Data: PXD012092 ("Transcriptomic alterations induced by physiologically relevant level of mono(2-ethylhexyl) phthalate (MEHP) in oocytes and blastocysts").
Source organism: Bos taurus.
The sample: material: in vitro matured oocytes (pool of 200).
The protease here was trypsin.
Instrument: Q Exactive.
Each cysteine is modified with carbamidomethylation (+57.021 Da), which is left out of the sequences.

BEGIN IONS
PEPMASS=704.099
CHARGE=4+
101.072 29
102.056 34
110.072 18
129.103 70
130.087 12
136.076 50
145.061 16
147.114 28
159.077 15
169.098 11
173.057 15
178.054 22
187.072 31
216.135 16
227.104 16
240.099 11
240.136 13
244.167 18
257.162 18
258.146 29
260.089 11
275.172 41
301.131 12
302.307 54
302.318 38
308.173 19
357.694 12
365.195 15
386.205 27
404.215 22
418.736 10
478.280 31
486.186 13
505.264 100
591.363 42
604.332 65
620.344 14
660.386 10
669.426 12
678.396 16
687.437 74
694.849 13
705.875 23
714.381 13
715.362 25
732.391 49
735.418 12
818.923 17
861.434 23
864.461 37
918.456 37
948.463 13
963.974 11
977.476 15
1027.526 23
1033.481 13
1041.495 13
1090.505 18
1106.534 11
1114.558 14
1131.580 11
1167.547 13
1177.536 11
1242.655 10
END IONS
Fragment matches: 147.114 y1; 275.172 y2; 404.215 y3; 505.264 y4; 604.332 y5; 732.391 y6; 861.434 y7; 918.456 y8; 1033.481 y9; 1090.505 y10; 1177.536 y11; 308.173 b3; 365.195 b4; 478.280 b5; 591.363 b6; 678.396 b7; 735.418 b8; 864.461 b9; 1027.526 b10; 1114.558 b11; 1242.655 b12; 705.875 b14++; 818.923 b16++; 948.463 b19++; 1041.495 b21++; 129.103 y1-H2O; 130.087 y1-NH3; 257.162 y2-H2O; 258.146 y2-NH3; 386.205 y3-H2O; 714.381 y6-H2O; 715.362 y6-NH3; 357.694 y6-H2O++; 660.386 b7-H2O; 145.061 int SG; 159.077 int GE-CO; 169.098 int PA; 173.057 int GD; 187.072 int GE; 216.135 int SK; 227.104 int PE; 260.089 int SGD; 486.186 int PESGD; 101.072 imm(Q); 102.056 imm(E); 110.072 imm(H); 136.076 imm(Y)
Matches:
  LGHGLLSGEYSKPAPESGDGEQVTEQK 0.99
Mods: none
Theoretical neutral mass: 2812.3515 Da
Share of listed intensity explained: 77%
Bond coverage: 22 of 26
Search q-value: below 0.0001
From protein: Ubiquitin carboxyl-terminal hydrolase (USP5, F1N3P2)
Location: 380-406
Taxon: Bos taurus
Precursor neutral mass: 2812.367 Da